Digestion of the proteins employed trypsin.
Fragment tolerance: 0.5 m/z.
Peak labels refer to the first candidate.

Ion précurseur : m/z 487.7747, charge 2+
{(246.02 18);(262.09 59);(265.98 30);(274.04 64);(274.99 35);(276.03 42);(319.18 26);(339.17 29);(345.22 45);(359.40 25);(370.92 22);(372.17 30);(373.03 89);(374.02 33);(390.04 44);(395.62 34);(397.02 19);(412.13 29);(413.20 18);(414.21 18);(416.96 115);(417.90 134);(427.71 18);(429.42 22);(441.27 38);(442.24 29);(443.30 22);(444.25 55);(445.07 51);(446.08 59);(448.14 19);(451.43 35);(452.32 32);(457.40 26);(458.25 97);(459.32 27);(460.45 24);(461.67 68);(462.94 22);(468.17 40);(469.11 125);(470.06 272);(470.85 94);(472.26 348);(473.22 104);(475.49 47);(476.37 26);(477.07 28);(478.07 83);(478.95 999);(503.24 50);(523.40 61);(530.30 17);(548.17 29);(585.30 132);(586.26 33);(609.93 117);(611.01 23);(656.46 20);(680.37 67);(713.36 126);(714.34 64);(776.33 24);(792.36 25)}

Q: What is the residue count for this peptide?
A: The peptide has 9 residues.

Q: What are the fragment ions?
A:
- y4, 472.26
- y5 +L, 585.30
- y6 +A, 656.46
- y7 +G, 713.36
- b2 +FN, 262.09
- b3 +G, 319.18
- b5 +AL, 503.24
- b4-H2O, 372.17
- b4-NH3, 373.03
- parent-H2O(2+), 478.95
- b4-NH3 iso1, 374.02
- y4 iso1, 473.22
- y5 iso1, 586.26
- y7 iso1, 714.34

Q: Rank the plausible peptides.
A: FNGALPSLR (99%)

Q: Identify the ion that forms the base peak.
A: m/z 478.95 is identified as parent-H2O(2+), representing the whole peptide after loss of water.

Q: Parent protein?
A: S1 motif domain-containing protein (CHLRE_10g432200v5, A8IB56), residues 71 to 79.